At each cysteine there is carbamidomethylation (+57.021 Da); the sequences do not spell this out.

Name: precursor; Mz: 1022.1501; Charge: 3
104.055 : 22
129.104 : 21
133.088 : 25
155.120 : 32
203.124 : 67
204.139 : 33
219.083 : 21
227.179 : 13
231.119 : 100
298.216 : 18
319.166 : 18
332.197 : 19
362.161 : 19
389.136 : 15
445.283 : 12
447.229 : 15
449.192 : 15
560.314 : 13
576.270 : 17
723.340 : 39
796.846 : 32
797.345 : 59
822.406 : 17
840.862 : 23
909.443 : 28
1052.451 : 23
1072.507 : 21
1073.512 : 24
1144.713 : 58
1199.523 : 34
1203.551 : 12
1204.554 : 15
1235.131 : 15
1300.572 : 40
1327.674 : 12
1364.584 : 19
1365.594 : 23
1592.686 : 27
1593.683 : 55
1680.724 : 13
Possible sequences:
  YKDILNAMGNNMATNLTFDDMMDIQGK, 60%
  none of these, 40%
Measured neutral mass: 3063.428 Da
Peak annotations: 1300.572: y11 | 1199.523: y10 | 204.139: y2 | 1052.451: y9 | 104.055: imm(M) | 129.104: y1-H2O | 332.197: y3 | 560.314: y5 | 445.283: y4

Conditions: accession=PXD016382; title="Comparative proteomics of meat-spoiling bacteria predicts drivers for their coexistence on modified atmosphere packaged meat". Recorded for this sample: material: bacterial cells; medium: meat simulation medium; time: exponential growth phase. Digestion enzyme: trypsin. Note that the data were acquired on Q Exactive HF-X with HCD fragmentation.